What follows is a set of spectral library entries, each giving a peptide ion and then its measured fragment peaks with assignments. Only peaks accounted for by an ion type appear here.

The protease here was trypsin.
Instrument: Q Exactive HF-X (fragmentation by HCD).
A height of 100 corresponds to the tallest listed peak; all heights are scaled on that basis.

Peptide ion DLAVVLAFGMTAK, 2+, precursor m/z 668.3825
104.0546 6 imm(M)
120.0826 20 imm(F)
129.1043 8 y1-H2O
143.1199 7 internal AV-CO
147.1148 8 y1
171.1160 7 internal AV
201.1262 62 a2
229.1216 77 b2
270.1856 6 internal AVV
300.1596 100 b3
319.2000 13 y3
371.2346 7 a4
399.2292 36 b4
450.2446 6 y4
498.2997 11 b5
507.2656 18 y5
654.3371 24 y6
725.3741 33 y7
838.4600 38 y8
937.5321 47 y9
1036.6018 15 y10
1107.6333 9 y11
Reliability: very high